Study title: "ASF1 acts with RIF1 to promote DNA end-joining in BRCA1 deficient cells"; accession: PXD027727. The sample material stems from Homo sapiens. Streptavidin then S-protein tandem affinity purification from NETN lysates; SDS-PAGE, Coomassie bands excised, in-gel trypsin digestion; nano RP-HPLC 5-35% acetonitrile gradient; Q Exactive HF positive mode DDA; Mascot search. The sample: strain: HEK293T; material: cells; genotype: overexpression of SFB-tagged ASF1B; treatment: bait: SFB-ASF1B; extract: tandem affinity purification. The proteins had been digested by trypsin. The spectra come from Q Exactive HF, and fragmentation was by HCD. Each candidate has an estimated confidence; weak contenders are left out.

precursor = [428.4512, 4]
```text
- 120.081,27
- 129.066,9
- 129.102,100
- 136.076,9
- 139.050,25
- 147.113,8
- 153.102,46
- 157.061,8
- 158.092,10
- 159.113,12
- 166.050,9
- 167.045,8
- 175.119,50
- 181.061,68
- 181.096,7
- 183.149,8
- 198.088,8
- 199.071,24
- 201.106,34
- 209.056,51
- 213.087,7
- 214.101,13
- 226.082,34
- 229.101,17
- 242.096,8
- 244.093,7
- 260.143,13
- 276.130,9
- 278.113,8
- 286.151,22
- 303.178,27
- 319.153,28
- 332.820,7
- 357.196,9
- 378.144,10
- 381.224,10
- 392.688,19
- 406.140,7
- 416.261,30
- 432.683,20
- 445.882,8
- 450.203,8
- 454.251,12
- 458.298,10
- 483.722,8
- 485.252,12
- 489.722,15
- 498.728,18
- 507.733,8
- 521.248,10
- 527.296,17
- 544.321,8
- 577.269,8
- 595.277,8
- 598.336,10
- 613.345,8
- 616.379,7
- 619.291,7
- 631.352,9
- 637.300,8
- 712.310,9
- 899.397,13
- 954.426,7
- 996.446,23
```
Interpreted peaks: 175.119 (y1 +R), 303.178 (y2 +Q), 416.261 (y3 +L), 544.321 (y4 +Q), 631.352 (y5 +S), 507.733 (y8++ +PD[Cation:Al]F), 637.300 (y10++ +MK), 244.093 (b2 +EN), 158.092 (y1-NH3), 286.151 (y2-NH3), 527.296 (y4-NH3), 613.345 (y5-H2O), 899.397 (y7-H2O), 450.203 (y7-H2O++), 996.446 (y8-H2O), 498.728 (y8-H2O++), 226.082 (b2-H2O), 357.196 (int. PMK), 454.251 (int. PPMK), 120.081 (Imm-F)
First choice: ENPPMKPDFSQLQR + an aluminium ion in place of three protons (+23.958 Da) (site open) (confidence 90%)
Protein match: Histone chaperone ASF1B (ASF1B, Q9NVP2); Position in protein: 124-137; Species: Homo sapiens